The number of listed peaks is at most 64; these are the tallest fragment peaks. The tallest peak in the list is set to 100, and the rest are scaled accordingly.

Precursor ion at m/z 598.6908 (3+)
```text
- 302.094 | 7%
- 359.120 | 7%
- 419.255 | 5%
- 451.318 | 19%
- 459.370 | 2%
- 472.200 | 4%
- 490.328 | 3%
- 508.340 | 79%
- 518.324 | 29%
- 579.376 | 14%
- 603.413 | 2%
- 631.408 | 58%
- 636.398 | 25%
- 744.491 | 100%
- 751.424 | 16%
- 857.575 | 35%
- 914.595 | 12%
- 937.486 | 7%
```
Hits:
1) [+304.2071]-NVLLLGEDGAGK[+304.2071] (prob. 99%)
Elemental formula: C67[13C]14H138N16[15N]4O24; Calculated monoisotopic mass: 1793.0544 Da; Bonds covered: 11 of 11; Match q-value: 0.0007; Taxon: Homo sapiens
Identified fragments: 302.094 is internal GED, 359.120 is internal GEDG, 419.255 is b1, 451.318 is y1, 490.328 is a2, 508.340 is y2, 518.324 is b2, 579.376 is y3, 603.413 is a3, 631.408 is b3, 636.398 is y4, 744.491 is b4, 751.424 is y5, 857.575 is b5, 914.595 is b6, 937.486 is y7

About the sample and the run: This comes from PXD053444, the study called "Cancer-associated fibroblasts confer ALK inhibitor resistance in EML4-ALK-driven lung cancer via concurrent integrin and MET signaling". Origin (species): Homo sapiens. Recorded for this sample: run type: fraction series; extract: whole proteome (no phospho-enrichment); tmt channels: vehicle (DMSO) or ALK inhibitor (AL1), monoculture or coculture with fibroblasts, 4 replicates each; fraction: 17. The proteins had been digested by trypsin. Note that the instrument was Q Exactive.